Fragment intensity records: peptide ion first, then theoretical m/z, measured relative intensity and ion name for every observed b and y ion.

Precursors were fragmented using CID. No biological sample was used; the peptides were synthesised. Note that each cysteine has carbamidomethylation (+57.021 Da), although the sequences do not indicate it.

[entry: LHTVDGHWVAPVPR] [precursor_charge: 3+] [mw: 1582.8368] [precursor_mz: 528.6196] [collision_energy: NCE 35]
ProductMz  RA  Annotation
234.65  60  y4²⁺
251.15  230  b2
272.17  20  y2
352.20  30  b3
380.69  30  b7²⁺
412.74  40  y7²⁺
451.27  60  b4
468.29  430  y4
473.73  100  b8²⁺
539.33  360  y5
558.78  250  b10²⁺
566.29  90  b5
567.30  70  y10²⁺
616.83  80  y11²⁺
638.40  280  y6
667.35  1000  y12²⁺
735.88  10  y13²⁺
760.37  90  b7
824.48  100  y7
//

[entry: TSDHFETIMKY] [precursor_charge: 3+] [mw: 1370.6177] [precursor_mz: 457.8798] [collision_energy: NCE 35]
ProductMz  RA  Annotation
182.08  396  y1
189.09  170  b2
277.65  283  y4²⁺
294.62  76  b5²⁺
310.18  76  y2
328.18  283  y5²⁺
359.15  358  b6²⁺
392.70  113  y6²⁺
409.67  245  b7²⁺
441.17  1000  b4
466.21  132  b8²⁺
534.76  57  y8²⁺
554.30  245  y4
588.24  57  b5
592.28  773  y9²⁺
595.78  358  b10²⁺
635.79  453  y10²⁺
655.35  377  y5
717.28  170  b6
784.39  38  y6
818.33  151  b7
931.42  38  b8
1062.46  57  b9
//

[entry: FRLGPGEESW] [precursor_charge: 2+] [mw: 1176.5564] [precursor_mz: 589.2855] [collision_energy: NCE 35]
ProductMz  RA  Annotation
205.10  440  y1
286.17  10  b5²⁺
292.13  530  y2
304.18  360  b2
379.20  50  b7²⁺
417.26  190  b3
421.17  120  y3
443.72  70  b8²⁺
474.28  440  b4
487.24  450  b9²⁺
515.75  20  y9²⁺
550.21  40  y4
571.34  220  b5
628.36  140  b6
704.29  330  y6
757.40  750  b7
761.31  210  y7
874.39  420  y8
886.44  910  b8
973.47  1000  b9
1030.50  20  y9
//

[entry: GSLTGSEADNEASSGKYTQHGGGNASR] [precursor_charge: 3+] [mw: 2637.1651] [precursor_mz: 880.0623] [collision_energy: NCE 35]
ProductMz  RA  Annotation
359.19  50  b4
378.18  30  y8²⁺
492.73  20  y10²⁺
504.25  10  y5
561.27  40  y6
574.27  50  y11²⁺
618.30  140  y7
632.29  20  b7
638.31  10  y12²⁺
666.82  80  y13²⁺
703.33  20  b8
710.34  80  y14²⁺
753.86  150  y15²⁺
755.35  160  y8
789.37  260  y16²⁺
818.35  50  b9
827.86  10  b17²⁺
853.90  90  y17²⁺
910.92  430  y18²⁺
968.43  360  y19²⁺
984.46  30  y10
1003.95  610  y20²⁺
1010.95  70  b20²⁺
1039.46  30  b21²⁺
1061.44  20  b11
1068.47  360  y21²⁺
1111.99  420  y22²⁺
1132.48  120  b12
1140.50  1000  y23²⁺
1147.52  30  y11
1191.02  540  y24²⁺
1232.53  20  b26²⁺
1247.56  20  y25²⁺
//

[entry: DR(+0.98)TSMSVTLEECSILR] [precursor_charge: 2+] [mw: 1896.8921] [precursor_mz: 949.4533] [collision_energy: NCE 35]
ProductMz  RA  Annotation
273.12  10  b2
288.20  40  y2
374.17  60  b3
401.29  50  y3
461.20  10  b4
488.32  140  y4
592.24  60  b5
648.35  290  y5
679.27  40  b6
762.87  20  y13²⁺
777.39  430  y6
778.34  280  b7
813.40  70  y14²⁺
862.40  80  b15²⁺
879.39  100  b8
891.94  30  y15²⁺
906.43  770  y7
992.47  90  b9
1019.52  370  y8
1120.57  1000  y9
1121.51  740  b10
1219.64  210  y10
1250.56  90  b11
1306.67  440  y11
1410.59  50  b12
1437.71  100  y12
1497.62  30  b13
1524.74  120  y13
1610.70  60  b14
1625.79  110  y14
1723.79  60  b15
//

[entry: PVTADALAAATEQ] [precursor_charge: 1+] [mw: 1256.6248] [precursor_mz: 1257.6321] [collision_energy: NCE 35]
ProductMz  RA  Annotation
448.20  14  y4
484.24  246  b5
519.24  29  y5
555.28  130  b6
590.28  43  y6
668.36  290  b7
703.36  87  y7
739.40  565  b8
774.40  87  y8
810.44  841  b9
881.47  1000  b10
889.43  14  y9
982.52  478  b11
1061.51  43  y11
1111.56  594  b12
//

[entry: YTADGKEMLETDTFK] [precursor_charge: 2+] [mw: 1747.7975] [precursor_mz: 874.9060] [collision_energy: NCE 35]
ProductMz  RA  Annotation
265.12  55  b2
294.18  55  y2
336.16  27  b3
395.23  315  y3
451.18  192  b4
492.74  27  y8²⁺
508.20  55  b5
510.26  110  y4
569.76  14  b10²⁺
611.30  452  y5
620.28  14  b11²⁺
621.31  41  y10²⁺
636.30  137  b6
649.82  274  y11²⁺
677.80  27  b12²⁺
707.33  192  y12²⁺
728.32  96  b13²⁺
740.35  411  y6
742.85  630  y13²⁺
765.34  219  b7
793.37  411  y14²⁺
801.85  14  b14²⁺
853.43  616  y7
896.38  110  b8
984.47  630  y8
1009.47  192  b9
1113.51  1000  y9
1138.51  288  b10
1239.56  68  b11
1241.61  151  y10
1298.63  630  y11
1354.58  301  b12
1413.66  151  y12
1455.63  68  b13
1484.69  137  y13
1585.74  27  y14
1602.70  96  b14
//

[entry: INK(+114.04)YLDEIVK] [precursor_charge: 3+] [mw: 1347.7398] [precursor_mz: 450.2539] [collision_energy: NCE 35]
ProductMz  RA  Annotation
147.11  50  y1
228.13  120  b2
235.64  50  b3²⁺
244.66  30  y4²⁺
246.18  50  y2
302.17  70  y5²⁺
317.17  140  b4²⁺
358.71  150  y6²⁺
359.27  740  y3
373.71  390  b5²⁺
431.23  720  b6²⁺
440.24  40  y7²⁺
470.27  80  b3
488.31  200  y4
495.75  30  b7²⁺
552.29  60  b8²⁺
561.31  520  y8²⁺
601.82  70  b9²⁺
603.33  1000  y5
618.34  770  y9²⁺
633.34  190  b4
716.42  380  y6
746.42  50  b5
861.45  10  b6
879.48  40  y7
990.49  10  b7
1103.57  10  b8
//

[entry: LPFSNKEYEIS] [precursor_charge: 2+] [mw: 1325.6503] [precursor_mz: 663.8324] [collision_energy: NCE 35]
ProductMz  RA  Annotation
211.14  30  b2
219.13  40  y2
348.18  50  y3
358.21  50  b3
384.69  20  y6²⁺
441.71  20  y7²⁺
445.24  20  b4
490.25  40  b8²⁺
554.77  260  b9²⁺
558.76  30  y9²⁺
559.29  50  b5
607.29  1000  y10²⁺
611.31  700  b10²⁺
640.28  40  y5
687.38  30  b6
768.38  10  y6
816.43  40  b7
882.42  20  y7
969.45  70  y8
979.49  50  b8
1108.53  240  b9
1116.52  100  y9
1213.57  20  y10
//

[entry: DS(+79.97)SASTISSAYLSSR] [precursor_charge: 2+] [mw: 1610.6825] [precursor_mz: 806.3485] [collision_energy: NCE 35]
ProductMz  RA  Annotation
262.15  50  y2
283.03  10  b2
349.18  180  y3
370.06  10  b3
441.10  50  b4
462.27  190  y4
492.26  30  y9²⁺
528.13  30  b5
542.79  20  y10²⁺
621.82  20  y12²⁺
625.33  300  y5
629.18  30  b6
665.34  30  y13²⁺
696.37  160  y6
742.27  140  b7
748.84  480  y14²⁺
783.40  350  y7
829.30  20  b8
870.43  1000  y8
916.33  20  b9
983.52  240  y9
987.37  30  b10
1084.56  150  y10
1150.43  30  b11
1171.60  160  y11
1242.63  30  y12
1263.51  20  b12
1350.55  20  b13
1437.58  10  b14
//

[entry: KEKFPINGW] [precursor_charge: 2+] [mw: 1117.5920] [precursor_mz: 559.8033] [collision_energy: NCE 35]
ProductMz  RA  Annotation
205.10  180  y1
258.14  100  b2
262.12  240  y2
315.68  10  b5²⁺
372.23  30  b6²⁺
376.16  160  y3
386.24  230  b3
429.25  90  b7²⁺
457.76  240  b8²⁺
489.25  30  y4
533.31  530  b4
586.30  1000  y5
630.36  50  b5
733.37  350  y6
743.45  360  b6
857.49  220  b7
861.46  280  y7
914.51  180  b8
990.50  590  y8
//

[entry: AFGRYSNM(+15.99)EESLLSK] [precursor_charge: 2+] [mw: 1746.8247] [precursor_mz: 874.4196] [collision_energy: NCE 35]
ProductMz  RA  Annotation
347.23  400  y3
536.73  200  b9²⁺
547.34  1000  y5
595.30  200  b5
601.25  400  b10²⁺
644.77  400  b11²⁺
676.39  600  y6
701.31  400  b12²⁺
765.37  200  y13²⁺
801.37  400  b14²⁺
838.90  200  y14²⁺
943.41  200  b8
1072.45  400  b9
1201.49  800  b10
1401.61  800  b12
1514.69  600  b13
1601.73  400  b14
//

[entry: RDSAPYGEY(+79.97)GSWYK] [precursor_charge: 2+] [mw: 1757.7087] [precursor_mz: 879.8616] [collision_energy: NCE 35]
ProductMz  RA  Annotation
272.14  190  b2
310.18  250  y2
359.17  210  b3
374.17  60  b7²⁺
430.20  780  b4
438.70  30  b8²⁺
496.26  120  y3
506.69  70  y7²⁺
527.26  40  b5
560.21  50  b9²⁺
583.29  90  y4
588.72  40  b10²⁺
616.74  50  y9²⁺
632.24  160  b11²⁺
640.31  230  y5
665.26  80  y10²⁺
690.32  720  b6
700.78  20  y11²⁺
725.28  120  b12²⁺
744.30  70  y12²⁺
747.34  590  b7
801.81  140  y13²⁺
806.81  190  b13²⁺
883.34  30  y6
1012.38  90  y7
1069.40  600  y8
1119.41  240  b9
1176.44  180  b10
1232.47  170  y9
1263.47  200  b11
1329.52  1000  y10
1400.56  160  y11
1449.55  410  b12
1487.59  650  y12
1602.61  20  y13
1612.61  490  b13
//

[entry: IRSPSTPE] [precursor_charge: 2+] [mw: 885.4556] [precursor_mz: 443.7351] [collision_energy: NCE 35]
ProductMz  RA  Annotation
245.11  900  y2
270.19  60  b2
346.16  40  y3
357.22  20  b3
370.21  90  b7²⁺
387.19  60  y7²⁺
530.25  10  y5
541.31  40  b5
617.28  70  y6
642.36  1000  b6
//